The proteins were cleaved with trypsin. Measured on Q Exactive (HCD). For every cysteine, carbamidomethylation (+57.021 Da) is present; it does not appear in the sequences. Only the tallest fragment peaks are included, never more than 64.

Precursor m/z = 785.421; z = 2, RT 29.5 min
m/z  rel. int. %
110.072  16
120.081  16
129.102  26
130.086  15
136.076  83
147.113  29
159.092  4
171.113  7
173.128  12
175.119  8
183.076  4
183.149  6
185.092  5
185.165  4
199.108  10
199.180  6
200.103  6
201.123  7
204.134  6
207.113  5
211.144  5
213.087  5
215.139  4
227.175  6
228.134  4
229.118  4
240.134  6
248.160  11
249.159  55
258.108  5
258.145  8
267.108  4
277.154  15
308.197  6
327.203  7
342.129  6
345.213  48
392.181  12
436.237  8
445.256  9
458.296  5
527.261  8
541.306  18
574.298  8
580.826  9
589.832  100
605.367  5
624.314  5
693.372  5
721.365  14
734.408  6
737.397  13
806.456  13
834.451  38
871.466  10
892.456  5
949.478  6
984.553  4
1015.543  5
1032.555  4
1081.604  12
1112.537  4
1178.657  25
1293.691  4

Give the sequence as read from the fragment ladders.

From precursor m/z 785.421 and charge 2+, the neutral mass comes to 1568.827 Da.

y-ion ladder, read starting at the C-terminus, from H2O plus a proton (19.018):
y1 147.113: +128.095 = K
y2 248.160: +101.047 = T
y3 345.213: +97.053 = P
y4 458.296: +113.083 = L/I
y5 605.367: +147.071 = F
y6 734.408: +129.041 = E
y7 871.466: +137.058 = H
y8 984.553: +113.087 = L/I
y9 1081.604: +97.051 = P
y10 1178.657: +97.053 = P
y11 1293.691: +115.034 = D
From the final y ion to the full peptide (MH+): 276.14 = tentatively L/I + Y, order unknown

b series | from N-terminus | start H+ (1.007):
b2 277.154: +276.147 = tentatively L/I + Y, order unknown
b3 392.181: +115.027 = D
b? 1112.537: +720.356 = residues not identified by this step

These steps get as far as (276.147 Da)DPPLHEFLPTK, leaving the gaps open. Each L may be isoleucine.

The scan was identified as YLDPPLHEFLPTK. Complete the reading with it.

YL weighs 276.147, for the gap of 276.147.
Its calculated mass is 1568.824 Da, and the precursor gives 1568.827.

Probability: 0.99
Interpreted peaks: 147.113 (y1 +K); 248.160 (y2 +T); 345.213 (y3 +P); 458.296 (y4 +L); 605.367 (y5 +F); 734.408 (y6 +E); 871.466 (y7 +H); 436.237 (y7(2+)); 984.553 (y8 +L); 1081.604 (y9 +P); 541.306 (y9(2+)); 1178.657 (y10 +P); 589.832 (y10(2+)); 1293.691 (y11 +D); 277.154 (b2 +YL); 392.181 (b3 +D); 1112.537 (b9); 129.102 (y1-H2O); 130.086 (y1-NH3); 327.203 (y3-H2O); 580.826 (y10-H2O(2+)); 249.159 (a2); 171.113 (int PT-CO); 183.149 (int PL-CO); 185.092 (int DP-CO); 199.108 (int PT); 201.123 (int LD-CO); 211.144 (int PL); 213.087 (int DP); 229.118 (int LD); 267.108 (int HE); 308.197 (int PPL); 445.256 (int PPLH); 527.261 (int LHEF); 574.298 (int PPLHE); 624.314 (int PLHEF); 721.365 (int PPLHEF); 737.397 (int PLHEFL); 110.072 (immonium H); 120.081 (immonium F); 136.076 (immonium Y)